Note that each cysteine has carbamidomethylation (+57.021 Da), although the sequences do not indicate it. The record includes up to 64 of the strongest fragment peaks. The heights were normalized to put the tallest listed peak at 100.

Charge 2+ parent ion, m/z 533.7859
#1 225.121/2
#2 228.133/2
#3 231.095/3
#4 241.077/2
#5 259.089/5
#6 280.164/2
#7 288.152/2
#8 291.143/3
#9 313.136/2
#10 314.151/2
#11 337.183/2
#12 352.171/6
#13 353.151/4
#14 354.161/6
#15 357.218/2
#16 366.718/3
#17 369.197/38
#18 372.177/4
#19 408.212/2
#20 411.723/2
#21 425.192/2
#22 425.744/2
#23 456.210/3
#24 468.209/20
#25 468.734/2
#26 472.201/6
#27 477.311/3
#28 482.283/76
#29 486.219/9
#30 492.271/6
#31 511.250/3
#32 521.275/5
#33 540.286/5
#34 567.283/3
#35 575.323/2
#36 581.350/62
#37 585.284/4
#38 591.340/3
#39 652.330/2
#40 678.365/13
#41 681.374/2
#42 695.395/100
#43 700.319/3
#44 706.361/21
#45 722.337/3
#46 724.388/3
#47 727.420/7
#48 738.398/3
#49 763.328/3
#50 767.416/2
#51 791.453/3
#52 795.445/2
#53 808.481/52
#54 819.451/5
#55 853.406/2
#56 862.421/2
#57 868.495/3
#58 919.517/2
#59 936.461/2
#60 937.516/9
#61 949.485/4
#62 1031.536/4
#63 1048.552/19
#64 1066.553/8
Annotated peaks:
| m/z | ion |
|---|---|
| 228.133 | int(IN) |
| 231.095 | a2 |
| 241.077 | b2-H2O |
| 259.089 | b2 |
| 352.171 | y3-NH3 |
| 354.161 | b3-H2O |
| 369.197 | y3 |
| 372.177 | b3 |
| 468.209 | b4-H2O |
| 482.283 | y4 |
| 486.219 | b4 |
| 567.283 | b5-H2O |
| 581.350 | y5 |
| 585.284 | b5 |
| 678.365 | y6-NH3 |
| 695.395 | y6 |
| 791.453 | y7-NH3 |
| 808.481 | y7 |
| 919.517 | y8-H2O |
| 937.516 | y8 |
Interpretation: EEINVLHGR
Confidence: firm, 99%
PTMs: none | Formula: C45H75N15O15 | Theoretical neutral mass: 1065.5567 Da | Error: +0.5 ppm | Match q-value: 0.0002 | Source protein: Fibroleukin (FGL2, Q14314) | Location: 149-157 | Neutral mass: 1065.557 Da | Stretches of unproven order: H7-R9

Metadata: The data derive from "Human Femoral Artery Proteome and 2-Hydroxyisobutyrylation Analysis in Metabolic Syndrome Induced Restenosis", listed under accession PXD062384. This one is from Homo sapiens. The digest was prepared with trypsin. The instrument in this experiment was timsTOF Pro. These are deconvoluted peaks, so an ion of higher charge, the precursor included, can appear at its 1+ m/z.